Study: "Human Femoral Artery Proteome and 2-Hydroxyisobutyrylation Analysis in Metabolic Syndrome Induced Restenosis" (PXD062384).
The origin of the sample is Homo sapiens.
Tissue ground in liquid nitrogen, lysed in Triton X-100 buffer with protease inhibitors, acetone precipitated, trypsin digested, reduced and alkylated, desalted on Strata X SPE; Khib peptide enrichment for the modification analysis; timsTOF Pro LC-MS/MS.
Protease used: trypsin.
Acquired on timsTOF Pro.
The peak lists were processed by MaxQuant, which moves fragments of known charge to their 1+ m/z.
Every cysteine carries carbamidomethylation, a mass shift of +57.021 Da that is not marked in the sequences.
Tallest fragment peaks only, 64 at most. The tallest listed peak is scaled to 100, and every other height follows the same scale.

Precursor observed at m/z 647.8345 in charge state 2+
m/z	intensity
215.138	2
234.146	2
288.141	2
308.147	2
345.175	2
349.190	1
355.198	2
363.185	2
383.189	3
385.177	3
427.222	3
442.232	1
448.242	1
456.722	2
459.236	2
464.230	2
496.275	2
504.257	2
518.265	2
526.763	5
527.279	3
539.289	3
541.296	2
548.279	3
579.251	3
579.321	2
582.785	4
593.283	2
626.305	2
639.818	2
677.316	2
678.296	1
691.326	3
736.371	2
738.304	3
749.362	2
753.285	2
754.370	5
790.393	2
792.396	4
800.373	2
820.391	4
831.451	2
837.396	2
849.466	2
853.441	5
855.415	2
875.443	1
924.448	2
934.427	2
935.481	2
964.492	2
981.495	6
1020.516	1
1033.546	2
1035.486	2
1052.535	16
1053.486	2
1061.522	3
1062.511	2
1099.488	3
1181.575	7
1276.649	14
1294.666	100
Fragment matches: 234.146 [y2] | 626.305 [y5] | 754.370 [y6] | 853.441 [y7] | 427.222 [y7++] | 981.495 [y8] | 1052.535 [y9] | 1181.575 [y10] | 442.232 [b4] | 541.296 [b5] | 1061.522 [b9] | 345.175 [y3-NH3] | 582.785 [y10-NH3++] | 215.138 [a2] | 1294.666 [precursor]
Proposed sequence: LEAQVQELQSK with a sodium ion in place of a proton (+21.982 Da) (unlocalised)
Conf.: 90%
Runners-up: none close
From protein: Myosin-11 (MYH11, P35749)
Species: Homo sapiens
Neutral mass: 1293.654 Da